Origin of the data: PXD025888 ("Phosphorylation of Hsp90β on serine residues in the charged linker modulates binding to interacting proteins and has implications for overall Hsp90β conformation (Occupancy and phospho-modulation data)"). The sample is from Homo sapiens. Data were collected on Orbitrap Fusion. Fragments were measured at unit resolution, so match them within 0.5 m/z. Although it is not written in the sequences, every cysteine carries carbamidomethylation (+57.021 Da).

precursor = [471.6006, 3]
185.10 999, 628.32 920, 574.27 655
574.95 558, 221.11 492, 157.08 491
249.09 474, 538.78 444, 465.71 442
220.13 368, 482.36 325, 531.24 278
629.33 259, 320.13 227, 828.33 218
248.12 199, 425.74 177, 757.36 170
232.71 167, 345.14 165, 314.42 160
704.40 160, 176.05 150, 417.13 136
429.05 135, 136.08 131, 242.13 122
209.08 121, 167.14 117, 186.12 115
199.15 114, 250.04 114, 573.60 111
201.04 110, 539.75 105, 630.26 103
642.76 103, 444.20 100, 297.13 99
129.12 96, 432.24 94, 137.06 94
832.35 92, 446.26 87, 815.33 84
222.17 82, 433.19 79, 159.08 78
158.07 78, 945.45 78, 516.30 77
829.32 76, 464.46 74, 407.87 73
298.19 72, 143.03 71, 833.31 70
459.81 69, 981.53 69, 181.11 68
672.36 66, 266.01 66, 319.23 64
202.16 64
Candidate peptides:
* QHALLQEELR[Label:13C(6)15N(4)]R[Label:13C(6)15N(4)] (firm)
Modifications: a heavy SILAC label on R10 and a heavy SILAC label on R11 | Formula: C47[13C]12H101N13[15N]8O18 | Calculated monoisotopic mass: 1411.7799 Da | Precursor error: +0.1 ppm | Species: Homo sapiens | Precursor neutral mass: 1411.780 Da | Residues whose order the peaks leave open: Q6-E8, L9-R10
Interpreted peaks:
185.10 999 [y1], 628.32 920 [n/a], 574.27 655 [y9++]
574.95 558 [n/a], 221.11 492 [n/a], 157.08 491 [n/a]
249.09 474 [b2-NH3], 538.78 444 [y8++], 465.71 442 [precursor-H2O+++]
220.13 368 [n/a], 482.36 325 [y7++], 531.24 278 [n/a]
629.33 259 [n/a], 320.13 227 [b3-NH3], 828.33 218 [n/a]
248.12 199 [b2-H2O], 425.74 177 [y6++], 757.36 170 [n/a]
232.71 167 [y3++], 345.14 165 [n/a], 314.42 160 [n/a]
704.40 160 [n/a], 176.05 150 [n/a], 417.13 136 [n/a]
429.05 135 [y10+++], 136.08 131 [n/a], 242.13 122 [n/a]
209.08 121 [n/a], 167.14 117 [y1-H2O], 186.12 115 [n/a]
199.15 114 [n/a], 250.04 114 [n/a], 573.60 111 [n/a]
201.04 110 [n/a], 539.75 105 [n/a], 630.26 103 [n/a]
642.76 103 [y10++], 444.20 100 [n/a], 297.13 99 [n/a]
129.12 96 [n/a], 432.24 94 [b4-H2O], 137.06 94 [n/a]
832.35 92 [n/a], 446.26 87 [y3-H2O], 815.33 84 [n/a]
222.17 82 [n/a], 433.19 79 [n/a], 159.08 78 [n/a]
158.07 78 [n/a], 945.45 78 [y7-H2O], 516.30 77 [n/a]
829.32 76 [n/a], 464.46 74 [y3], 407.87 73 [n/a]
298.19 72 [n/a], 143.03 71 [n/a], 833.31 70 [n/a]
459.81 69 [n/a], 981.53 69 [n/a], 181.11 68 [n/a]
672.36 66 [n/a], 266.01 66 [b2], 319.23 64 [b3-H2O]
202.16 64 [n/a]